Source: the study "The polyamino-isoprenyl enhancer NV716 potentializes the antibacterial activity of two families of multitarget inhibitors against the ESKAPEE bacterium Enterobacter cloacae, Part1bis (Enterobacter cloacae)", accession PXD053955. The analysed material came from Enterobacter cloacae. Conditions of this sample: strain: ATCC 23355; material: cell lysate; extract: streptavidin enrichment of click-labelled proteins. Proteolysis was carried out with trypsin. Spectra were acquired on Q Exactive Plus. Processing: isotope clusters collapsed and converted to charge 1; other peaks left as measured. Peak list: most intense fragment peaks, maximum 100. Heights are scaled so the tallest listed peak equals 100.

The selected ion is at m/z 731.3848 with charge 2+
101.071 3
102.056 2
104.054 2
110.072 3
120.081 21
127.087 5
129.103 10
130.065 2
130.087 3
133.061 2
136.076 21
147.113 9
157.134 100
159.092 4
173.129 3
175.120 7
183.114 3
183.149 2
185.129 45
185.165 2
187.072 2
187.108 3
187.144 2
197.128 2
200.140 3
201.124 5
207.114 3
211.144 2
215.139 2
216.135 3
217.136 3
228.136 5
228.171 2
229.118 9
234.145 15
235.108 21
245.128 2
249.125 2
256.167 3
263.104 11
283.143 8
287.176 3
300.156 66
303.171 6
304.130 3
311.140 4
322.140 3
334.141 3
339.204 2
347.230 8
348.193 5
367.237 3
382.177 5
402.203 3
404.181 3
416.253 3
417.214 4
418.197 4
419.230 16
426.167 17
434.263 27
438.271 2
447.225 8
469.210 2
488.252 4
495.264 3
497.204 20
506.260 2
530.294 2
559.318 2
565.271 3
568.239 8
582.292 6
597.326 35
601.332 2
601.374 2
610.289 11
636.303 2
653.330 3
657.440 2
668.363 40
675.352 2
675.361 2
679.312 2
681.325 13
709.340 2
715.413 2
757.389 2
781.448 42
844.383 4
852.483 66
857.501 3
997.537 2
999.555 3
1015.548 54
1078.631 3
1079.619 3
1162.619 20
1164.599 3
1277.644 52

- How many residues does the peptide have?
  13 residues long.

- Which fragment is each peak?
  y1: 147.113
y2: 234.145
y3: 347.230
y4: 434.263
y5: 597.326
y6: 668.363
y7: 781.448
y8: 852.483
y9: 1015.548
y10: 1162.619
y11: 1277.644
b2: 185.129
b3: 300.156
b4: 447.225
b5: 610.289
b6: 681.325
y1-H2O: 129.103
y1-NH3: 130.087
y2-H2O: 216.135
y4-H2O: 416.253
y9-H2O: 997.537
a2: 157.134
a4: 419.230
a5: 582.292
a6: 653.330
internal SL-CO: 173.129
internal SL-H2O: 183.114
internal SL: 201.124
internal YA-CO: 207.114
internal ID: 229.118
internal YA: 235.108
internal ALA: 256.167
internal DF: 263.104
internal FY-CO: 283.143
internal AYS-H2O: 304.130
internal FY: 311.140
internal AYS: 322.140
internal YAL: 348.193
internal FYA: 382.177
internal DFY: 426.167
internal FYAL: 495.264
internal DFYA: 497.204
Imm-F: 120.081
Imm-Y: 136.076

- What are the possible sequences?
  - AIDFYALAYSLSK: confident, 99%

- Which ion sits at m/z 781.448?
  m/z 781.448 = y7; the last 7 residues (LAYSLSK), charge 1+.

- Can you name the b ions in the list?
  b2, b3, b4, b5 and b6.

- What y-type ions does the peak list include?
  y1, y2, y3, y4, y5, y6, y7, y8, y9, y10 and y11.

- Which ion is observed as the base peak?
  m/z 157.134 is labelled a2, which refers to the first 2 residues (AI), charge 1+, minus CO.